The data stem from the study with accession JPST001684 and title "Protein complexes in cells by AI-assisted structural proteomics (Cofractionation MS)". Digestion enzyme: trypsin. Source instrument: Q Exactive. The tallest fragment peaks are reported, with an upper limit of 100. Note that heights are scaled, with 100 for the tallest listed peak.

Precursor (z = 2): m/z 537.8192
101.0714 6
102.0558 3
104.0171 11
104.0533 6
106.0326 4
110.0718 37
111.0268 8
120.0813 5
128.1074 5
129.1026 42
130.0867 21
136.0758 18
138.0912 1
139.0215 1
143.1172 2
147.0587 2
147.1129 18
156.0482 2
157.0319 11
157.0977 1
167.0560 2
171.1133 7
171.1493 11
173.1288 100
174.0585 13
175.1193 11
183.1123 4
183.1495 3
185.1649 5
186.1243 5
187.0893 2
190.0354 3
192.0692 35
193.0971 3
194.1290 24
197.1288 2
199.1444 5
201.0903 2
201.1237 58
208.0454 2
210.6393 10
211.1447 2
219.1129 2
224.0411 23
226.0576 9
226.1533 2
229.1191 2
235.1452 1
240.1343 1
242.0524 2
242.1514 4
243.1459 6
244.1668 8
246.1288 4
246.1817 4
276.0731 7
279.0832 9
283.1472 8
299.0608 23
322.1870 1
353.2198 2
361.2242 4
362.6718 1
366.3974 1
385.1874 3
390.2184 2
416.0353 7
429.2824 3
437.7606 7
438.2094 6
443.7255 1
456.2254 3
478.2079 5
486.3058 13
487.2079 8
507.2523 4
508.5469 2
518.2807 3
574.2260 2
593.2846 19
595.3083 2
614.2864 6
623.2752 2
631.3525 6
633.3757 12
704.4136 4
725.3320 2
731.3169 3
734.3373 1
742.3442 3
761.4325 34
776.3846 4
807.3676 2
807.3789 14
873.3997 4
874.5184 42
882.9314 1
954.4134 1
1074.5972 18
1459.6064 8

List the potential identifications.
TVLGAFGGKPK
Posterior probability: 99%

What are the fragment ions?
147.1129  y1
244.1668  y2
429.2824  y4
486.3058  y5
633.3757  y6
704.4136  y7
761.4325  y8
874.5184  y9
437.7606  y9++
201.1237  b2
129.1026  y1-H2O
130.0867  y1-NH3
235.1452  y5-NH3++
183.1123  b2-H2O
353.2198  b4-H2O
173.1288  a2
242.1514  int(LGA)
243.1459  int(GGK)
120.0813  immonium F